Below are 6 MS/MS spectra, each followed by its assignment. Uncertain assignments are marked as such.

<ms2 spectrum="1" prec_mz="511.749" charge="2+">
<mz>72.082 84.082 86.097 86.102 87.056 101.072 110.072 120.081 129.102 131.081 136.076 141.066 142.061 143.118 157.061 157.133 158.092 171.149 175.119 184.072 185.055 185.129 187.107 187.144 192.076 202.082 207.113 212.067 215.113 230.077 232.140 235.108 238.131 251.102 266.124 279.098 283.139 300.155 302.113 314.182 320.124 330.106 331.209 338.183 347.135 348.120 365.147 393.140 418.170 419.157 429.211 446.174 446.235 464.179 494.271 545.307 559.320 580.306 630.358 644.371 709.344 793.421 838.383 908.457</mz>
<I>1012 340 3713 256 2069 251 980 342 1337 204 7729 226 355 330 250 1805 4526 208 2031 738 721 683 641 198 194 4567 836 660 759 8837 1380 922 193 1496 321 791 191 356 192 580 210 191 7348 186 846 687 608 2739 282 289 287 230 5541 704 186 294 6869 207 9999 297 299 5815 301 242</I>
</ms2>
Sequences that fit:
* (+57.02)-GDYAIDVGR	70%
Assignments: 72.082: immonium V, 86.097: immonium L/I, 87.056: a1, 136.076: immonium Y, 157.133: internal AI-CO, 158.092: y1-NH3, 175.119: y1, 185.129: internal AI, 202.082: a2, 207.113: internal YA-CO, 212.067: b2-H2O, 215.113: y2-NH3, 230.077: b2, 232.140: y2, 235.108: internal YA, 251.102: internal DY-CO, 279.098: internal DY, 300.155: internal AID, 314.182: y3-NH3, 331.209: y3, 365.147: a3, 393.140: b3, 429.211: y4-NH3, 446.235: y4, 464.179: b4, 559.320: y5, 630.358: y6, 793.421: y7

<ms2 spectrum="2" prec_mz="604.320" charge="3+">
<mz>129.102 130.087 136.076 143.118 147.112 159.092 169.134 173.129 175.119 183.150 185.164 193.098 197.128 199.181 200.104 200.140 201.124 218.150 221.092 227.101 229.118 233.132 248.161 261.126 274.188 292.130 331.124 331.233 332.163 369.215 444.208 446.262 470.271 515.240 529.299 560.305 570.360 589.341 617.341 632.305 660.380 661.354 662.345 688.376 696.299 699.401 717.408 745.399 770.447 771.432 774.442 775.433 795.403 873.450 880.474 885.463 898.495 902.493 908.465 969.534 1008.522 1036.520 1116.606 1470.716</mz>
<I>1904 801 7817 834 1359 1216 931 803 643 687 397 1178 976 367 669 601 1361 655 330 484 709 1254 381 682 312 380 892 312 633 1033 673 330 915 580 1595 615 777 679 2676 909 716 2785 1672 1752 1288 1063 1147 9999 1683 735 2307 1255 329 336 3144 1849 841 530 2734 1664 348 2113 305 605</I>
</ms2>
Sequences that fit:
* RLEAFAGYQITNDLAK with an M+1 precursor	99%
Molecular formula: C81H128N22O25 | Calculated monoisotopic mass: 1808.9421 Da | Matched intensity: 65% | From protein: Ornithine carbamoyltransferase, mitochondrial (BJF96_g7930, A0AA44WBY5)
Assignments: 129.102: y1-H2O, 130.087: y1-NH3, 136.076: immonium Y, 147.112: y1, 193.098: internal GY-CO, 200.140: y2-H2O, 201.124: y2-NH3, 218.150: y2, 221.092: internal GY, 229.118: internal DL, 292.130: internal YQ, 331.124: internal TND, 331.233: y3, 444.208: internal ITND, 446.262: y4, 470.271: b4, 560.305: y5, 617.341: b5, 660.380: a6, 661.354: y6, 688.376: b6, 717.408: a7, 745.399: b7, 774.442: y7, 880.474: a8, 885.463: y8-NH3, 902.493: y8, 908.465: b8, 1008.522: a9, 1036.520: b9

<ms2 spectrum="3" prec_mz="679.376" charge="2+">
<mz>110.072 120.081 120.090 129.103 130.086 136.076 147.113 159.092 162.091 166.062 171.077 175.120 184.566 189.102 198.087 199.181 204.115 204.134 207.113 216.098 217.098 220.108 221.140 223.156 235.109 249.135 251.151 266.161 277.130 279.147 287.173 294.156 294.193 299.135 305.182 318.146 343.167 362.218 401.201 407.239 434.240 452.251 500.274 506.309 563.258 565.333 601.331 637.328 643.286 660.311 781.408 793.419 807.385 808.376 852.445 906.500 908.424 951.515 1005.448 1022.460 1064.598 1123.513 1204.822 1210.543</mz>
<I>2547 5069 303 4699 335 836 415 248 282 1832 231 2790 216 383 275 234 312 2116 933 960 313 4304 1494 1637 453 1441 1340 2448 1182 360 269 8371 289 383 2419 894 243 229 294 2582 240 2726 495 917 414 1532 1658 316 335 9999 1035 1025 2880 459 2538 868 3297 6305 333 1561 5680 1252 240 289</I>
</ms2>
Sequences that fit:
* (+57.02)-VHIVATDIFTGK	75%
* VH(+57.02)IVATDIFTGK	5%
The fragments leave the site open.
From protein: Eukaryotic translation initiation factor 5A (BJF96_g2494, A0A2J8CAU8)
Assignments (best match): 110.072: immonium H, 120.081: immonium F, 129.103: a1, 130.086: y1-NH3, 147.113: y1, 204.134: y2, 223.156: internal HI-CO, 251.151: internal HI, 266.161: a2, 287.173: y3-H2O, 294.156: b2, 305.182: y3, 401.201: internal ATDI, 407.239: b3, 434.240: y4-H2O, 452.251: y4, 506.309: b4, 565.333: y5, 601.331: y11++, 781.408: y7, 793.419: b7, 852.445: y8, 906.500: b8, 951.515: y9, 1064.598: y10

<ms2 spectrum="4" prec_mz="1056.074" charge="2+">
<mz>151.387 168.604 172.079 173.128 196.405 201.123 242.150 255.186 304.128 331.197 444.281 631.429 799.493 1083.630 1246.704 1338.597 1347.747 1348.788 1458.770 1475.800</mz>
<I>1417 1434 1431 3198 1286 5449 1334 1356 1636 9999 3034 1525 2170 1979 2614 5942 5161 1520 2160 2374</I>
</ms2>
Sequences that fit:
* TVFSSIQTYGQVLLELPSK with an M+1 precursor	90%
Molecular formula: C97H156N22O30 | Calculated monoisotopic mass: 2109.1358 Da | Matched intensity: 69%
Assignments: 173.128: a2, 201.123: b2, 242.150: internal IQ, 331.197: y3, 444.281: y4, 799.493: y7, 1083.630: y10, 1246.704: y11, 1347.747: y12, 1458.770: y13-NH3, 1475.800: y13

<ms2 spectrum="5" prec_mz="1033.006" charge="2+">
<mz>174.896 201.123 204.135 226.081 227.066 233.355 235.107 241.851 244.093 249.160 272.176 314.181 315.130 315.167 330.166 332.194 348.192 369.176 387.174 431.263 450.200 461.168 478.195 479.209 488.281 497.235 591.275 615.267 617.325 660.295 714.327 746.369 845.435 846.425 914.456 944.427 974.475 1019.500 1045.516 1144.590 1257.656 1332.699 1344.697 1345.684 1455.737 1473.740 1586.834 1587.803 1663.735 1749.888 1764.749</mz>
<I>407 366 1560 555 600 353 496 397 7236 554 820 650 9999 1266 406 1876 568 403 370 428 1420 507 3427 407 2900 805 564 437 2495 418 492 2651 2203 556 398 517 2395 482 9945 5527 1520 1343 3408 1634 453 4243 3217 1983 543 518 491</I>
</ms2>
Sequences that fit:
* DQAYIESLVAEVEEGVQGK with an M+1 precursor	99%
Molecular formula: C89H142N22O34 | Calculated monoisotopic mass: 2063.0059 Da | Matched intensity: 85%
Assignments: 201.123: internal SL, 204.135: y2, 226.081: b2-H2O, 227.066: b2-NH3, 235.107: internal AY, 244.093: b2, 314.181: y3-H2O, 315.130: b3, 315.167: y3-NH3, 330.166: internal IES, 332.194: y3, 348.192: internal AYI, 431.263: y4, 450.200: a4, 461.168: b4-NH3, 478.195: b4, 488.281: y5, 591.275: b5, 617.325: y6, 746.369: y7, 845.435: y8, 974.475: y9, 1019.500: b9, 1045.516: y10, 1144.590: y11, 1257.656: y12, 1344.697: y13, 1455.737: y14-H2O, 1473.740: y14, 1586.834: y15, 1749.888: y16

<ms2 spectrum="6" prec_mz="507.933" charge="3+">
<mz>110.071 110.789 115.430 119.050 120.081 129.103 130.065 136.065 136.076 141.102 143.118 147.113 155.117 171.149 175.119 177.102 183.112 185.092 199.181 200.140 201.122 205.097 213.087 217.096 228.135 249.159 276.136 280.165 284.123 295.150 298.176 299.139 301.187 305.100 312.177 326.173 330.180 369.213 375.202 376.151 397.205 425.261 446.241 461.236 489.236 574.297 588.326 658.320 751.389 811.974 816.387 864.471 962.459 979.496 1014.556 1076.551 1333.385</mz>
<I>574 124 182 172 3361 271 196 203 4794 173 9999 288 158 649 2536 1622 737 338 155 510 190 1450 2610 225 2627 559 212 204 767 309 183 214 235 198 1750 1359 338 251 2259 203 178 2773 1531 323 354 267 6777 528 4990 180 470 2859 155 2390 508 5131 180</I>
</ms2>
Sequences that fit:
* (+57.02)-LGFAPDLYYLHR	75%
Assignments: 110.071: immonium H, 120.081: immonium F, 136.076: immonium Y, 143.118: a1, 175.119: y1, 177.102: internal GF-CO, 185.092: internal PD-CO, 200.140: a2, 205.097: internal GF, 213.087: internal PD, 228.135: b2, 276.136: internal GFA, 284.123: internal APD, 295.150: y2-NH3, 312.177: y2, 326.173: internal PDL, 375.202: b3, 397.205: internal APDL, 425.261: y3, 446.241: b4, 489.236: internal PDLY, 574.297: y9++, 588.326: y4, 658.320: b6, 751.389: y5, 864.471: y6, 979.496: y7, 1076.551: y8

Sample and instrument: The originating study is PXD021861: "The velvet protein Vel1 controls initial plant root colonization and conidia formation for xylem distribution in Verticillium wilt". Sample source (organism): Verticillium dahliae JR2. The study characterises the four velvet proteins of the plant-pathogenic fungus Verticillium dahliae (Vel1, Vel2, Vel3, Vos1) in development, secondary metabolism and tomato infection. For the proteomics part, GFP-tagged velvet proteins were affinity-purified from vegetative mycelium with GFP-Trap beads and compared with free GFP and wild-type controls to find interaction partners. Digestion enzyme: trypsin. Spectra from Q Exactive HF. The software merged each recognised isotope cluster into one peak at charge 1.